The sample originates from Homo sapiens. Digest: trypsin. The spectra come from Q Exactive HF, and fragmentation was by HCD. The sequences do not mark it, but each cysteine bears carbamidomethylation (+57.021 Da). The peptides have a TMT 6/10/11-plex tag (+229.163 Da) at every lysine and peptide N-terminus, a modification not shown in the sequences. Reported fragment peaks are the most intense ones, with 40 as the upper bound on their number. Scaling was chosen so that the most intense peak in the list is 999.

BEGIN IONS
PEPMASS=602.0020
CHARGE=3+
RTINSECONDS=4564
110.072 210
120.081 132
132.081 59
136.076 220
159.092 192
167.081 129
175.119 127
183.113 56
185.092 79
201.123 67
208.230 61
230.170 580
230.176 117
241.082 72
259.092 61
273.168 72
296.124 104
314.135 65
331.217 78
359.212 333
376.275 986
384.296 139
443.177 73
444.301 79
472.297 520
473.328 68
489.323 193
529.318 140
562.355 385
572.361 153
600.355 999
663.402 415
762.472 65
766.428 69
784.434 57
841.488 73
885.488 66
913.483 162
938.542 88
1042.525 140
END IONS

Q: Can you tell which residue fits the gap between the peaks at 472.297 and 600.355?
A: A gap of 128.058 fits glutamine (Q), residue mass 128.059.

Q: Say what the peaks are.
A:
376.275  y1+
562.355  y2+
663.402  y3+
762.472  y4+
359.212  b1+
472.297  b2+
600.355  b3+
784.434  b5+
913.483  b6+
1042.525  b7+
273.168  y2-NH3++
766.428  b5-H2O+
331.217  a1+
444.301  a2+
572.361  a3+
885.488  a6+
167.081  internal-PS-H2O
183.113  internal-VT-H2O
185.092  internal-PS
201.123  internal-VT
241.082  internal-EE-H2O
259.092  internal-EE
296.124  internal-PSE-H2O
314.135  internal-PSE
443.177  internal-PSEE
159.092  imm W
230.170  tag ion

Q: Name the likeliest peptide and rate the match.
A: ELQPSEEVTWK, 99%

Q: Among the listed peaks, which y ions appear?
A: y1, y2, y3 and y4.

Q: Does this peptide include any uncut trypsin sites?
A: Zero missed sites.